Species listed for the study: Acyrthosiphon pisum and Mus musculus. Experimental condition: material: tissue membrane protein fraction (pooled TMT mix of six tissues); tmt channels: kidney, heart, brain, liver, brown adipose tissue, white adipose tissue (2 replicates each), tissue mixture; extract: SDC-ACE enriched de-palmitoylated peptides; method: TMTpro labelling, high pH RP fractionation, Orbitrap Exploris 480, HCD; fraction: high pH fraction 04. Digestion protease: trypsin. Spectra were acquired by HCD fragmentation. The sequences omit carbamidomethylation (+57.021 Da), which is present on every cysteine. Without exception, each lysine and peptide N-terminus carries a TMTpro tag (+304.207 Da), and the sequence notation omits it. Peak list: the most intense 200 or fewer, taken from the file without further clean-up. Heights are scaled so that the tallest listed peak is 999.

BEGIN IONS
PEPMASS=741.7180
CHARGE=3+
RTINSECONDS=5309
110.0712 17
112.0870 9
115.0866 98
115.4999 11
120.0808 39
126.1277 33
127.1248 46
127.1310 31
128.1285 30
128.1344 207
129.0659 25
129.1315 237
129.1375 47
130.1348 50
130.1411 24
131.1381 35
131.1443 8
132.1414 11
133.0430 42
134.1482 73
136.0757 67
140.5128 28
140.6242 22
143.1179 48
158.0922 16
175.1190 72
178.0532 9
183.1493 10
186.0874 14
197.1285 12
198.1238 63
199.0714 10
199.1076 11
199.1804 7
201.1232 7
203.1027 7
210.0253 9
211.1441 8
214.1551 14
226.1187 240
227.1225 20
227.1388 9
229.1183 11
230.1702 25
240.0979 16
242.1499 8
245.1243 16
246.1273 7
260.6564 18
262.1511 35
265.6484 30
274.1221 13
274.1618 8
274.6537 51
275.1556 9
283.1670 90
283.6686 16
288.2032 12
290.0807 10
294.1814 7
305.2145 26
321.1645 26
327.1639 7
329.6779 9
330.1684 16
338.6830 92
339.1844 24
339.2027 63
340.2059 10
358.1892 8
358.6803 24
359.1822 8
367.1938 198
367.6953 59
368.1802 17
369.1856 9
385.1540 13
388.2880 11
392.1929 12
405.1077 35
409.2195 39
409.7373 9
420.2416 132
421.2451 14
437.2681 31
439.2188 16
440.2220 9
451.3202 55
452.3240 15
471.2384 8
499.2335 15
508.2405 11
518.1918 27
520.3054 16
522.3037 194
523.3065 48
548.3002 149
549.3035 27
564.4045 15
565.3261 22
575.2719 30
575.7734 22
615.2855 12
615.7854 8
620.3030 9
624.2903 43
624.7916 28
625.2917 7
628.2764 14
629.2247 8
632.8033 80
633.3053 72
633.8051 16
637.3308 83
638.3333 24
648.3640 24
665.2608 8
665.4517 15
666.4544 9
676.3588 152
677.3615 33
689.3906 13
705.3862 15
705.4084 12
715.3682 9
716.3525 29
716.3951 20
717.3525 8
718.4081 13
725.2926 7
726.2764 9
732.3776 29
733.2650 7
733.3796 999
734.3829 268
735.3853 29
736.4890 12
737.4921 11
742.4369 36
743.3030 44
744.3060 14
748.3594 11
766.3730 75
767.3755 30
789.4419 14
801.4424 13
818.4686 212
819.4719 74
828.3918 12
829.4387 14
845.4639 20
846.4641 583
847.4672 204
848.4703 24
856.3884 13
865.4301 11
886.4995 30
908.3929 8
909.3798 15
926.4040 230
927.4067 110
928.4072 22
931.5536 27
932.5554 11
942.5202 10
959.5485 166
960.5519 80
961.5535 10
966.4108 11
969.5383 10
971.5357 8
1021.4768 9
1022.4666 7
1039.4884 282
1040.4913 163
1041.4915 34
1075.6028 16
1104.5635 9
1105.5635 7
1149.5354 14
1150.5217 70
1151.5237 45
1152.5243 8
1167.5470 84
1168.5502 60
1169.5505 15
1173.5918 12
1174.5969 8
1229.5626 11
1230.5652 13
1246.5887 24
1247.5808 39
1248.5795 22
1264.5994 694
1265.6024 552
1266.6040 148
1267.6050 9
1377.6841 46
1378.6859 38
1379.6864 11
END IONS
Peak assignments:
175.12: y1 +R
262.15: y2 +S
409.22: y3 +F
522.30: y4 +L
637.33: y5 +D
766.37: y6 +E
926.40: y7 +C
1039.49: y8 +L
1167.55: y9 +Q
1264.60: y10 +P
632.80: y10^2
1377.68: y11 +I
420.24: b1 +D
548.30: b2 +Q
676.36: b3 +Q
733.38: b4 +G
846.46: b5 +I
959.55: b6 +I
158.09: y1-NH3
245.12: y2-NH3
392.19: y3-NH3
620.30: y5-NH3
748.36: y6-H2O
908.39: y7-H2O
909.38: y7-NH3
1021.48: y8-H2O
1022.47: y8-NH3
1149.54: y9-H2O
1150.52: y9-NH3
575.27: y9-H2O^2
1246.59: y10-H2O
1247.58: y10-NH3
624.29: y10-NH3^2
715.37: b4-H2O
716.35: b4-NH3
829.44: b5-NH3
942.52: b6-NH3
520.31: a2
648.36: a3
705.39: a4
818.47: a5
931.55: a6
183.15: int(IP-CO)
186.09: int(QG)
198.12: int(PQ-CO)
201.12: int(DL-CO)
211.14: int(IP)
214.16: int(QL-CO)
226.12: int(PQ)
229.12: int(DL)
242.15: int(QL)
246.13: int(LC-CO)
274.12: int(LC)
290.08: int(CE)
339.20: int(IPQ)
405.11: int(CED)
499.23: int(PQLC)
518.19: int(LCED)
628.28: int(PQLCE)
743.30: int(PQLCED)
112.09: Imm-R-NH3
120.08: Imm-F
133.04: Imm-C(cam)
305.21: whole tag
126.13: reporter
127.12: reporter
127.13: reporter
128.13: reporter
128.13: reporter
129.13: reporter
129.14: reporter
130.13: reporter
130.14: reporter
131.14: reporter
131.14: reporter
132.14: reporter
134.15: reporter
227.12: int(PQ) 13C
340.21: int(IPQ) 13C
421.25: b1 13C
523.31: y4 13C
549.30: b2 13C
575.77: y9-H2O^2 13C
624.79: y10-NH3^2 13C
625.29: y10-NH3^2 13C2
633.31: y10^2 13C
633.81: y10^2 13C2
638.33: y5 13C
677.36: b3 13C
717.35: b4-NH3 13C
734.38: b4 13C
735.39: b4 13C2
744.31: int(PQLCED) 13C
767.38: y6 13C
819.47: a5 13C
847.47: b5 13C
848.47: b5 13C2
927.41: y7 13C
928.41: y7 13C2
932.56: a6 13C
960.55: b6 13C
961.55: b6 13C2
1040.49: y8 13C
1041.49: y8 13C2
1151.52: y9-NH3 13C
1152.52: y9-NH3 13C2
1168.55: y9 13C
1169.55: y9 13C2
1248.58: y10-NH3 13C
1265.60: y10 13C
1266.60: y10 13C2
1267.61: y10 13C3
1378.69: y11 13C
1379.69: y11 13C2
Likeliest peptide: DQQGIIPQLCEDLFSR (confidence 99%)
PTMs: only the fixed ones; Chemical formula: C90[13C]7H156N24[15N]2O31S; Calculated mass: 2222.1326 Da; Intensity explained: 83%; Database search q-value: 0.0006; Protein: Kinesin-like protein KIF1A (Kif1a, P33173); Location: 114-129